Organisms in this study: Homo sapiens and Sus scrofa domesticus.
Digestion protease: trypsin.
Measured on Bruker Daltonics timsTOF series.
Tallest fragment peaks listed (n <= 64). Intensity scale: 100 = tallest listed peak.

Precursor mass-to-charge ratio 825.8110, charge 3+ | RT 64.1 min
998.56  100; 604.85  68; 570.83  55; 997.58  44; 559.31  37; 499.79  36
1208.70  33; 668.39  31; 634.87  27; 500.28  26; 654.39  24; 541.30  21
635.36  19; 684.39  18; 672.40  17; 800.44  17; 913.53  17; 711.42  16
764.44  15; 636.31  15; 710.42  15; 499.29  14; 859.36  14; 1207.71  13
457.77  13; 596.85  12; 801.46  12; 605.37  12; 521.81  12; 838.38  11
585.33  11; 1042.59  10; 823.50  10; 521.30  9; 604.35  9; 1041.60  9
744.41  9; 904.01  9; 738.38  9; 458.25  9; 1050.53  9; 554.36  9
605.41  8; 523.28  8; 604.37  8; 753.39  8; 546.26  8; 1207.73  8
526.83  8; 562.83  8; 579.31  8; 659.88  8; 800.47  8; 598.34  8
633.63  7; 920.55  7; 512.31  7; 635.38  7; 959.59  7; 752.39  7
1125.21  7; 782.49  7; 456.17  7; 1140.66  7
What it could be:
* VTSASILQLQVQPLPNGQELLVK	90%
Error: +0.1 ppm | Bonds covered: 8 of 22 | Neutral mass: 2474.411 Da
Peak labels: 997.58 y9, 559.31 b6, 668.39 y12²⁺, 654.39 b7-H2O, 541.30 b6-H2O, 672.40 b7, 800.44 b8, 913.53 b9, 499.29 y9²⁺, 1207.71 y11, 1042.59 b10 iso1, 604.35 y11²⁺, 1041.60 b10, 659.88 y12-NH3²⁺, 1140.66 b11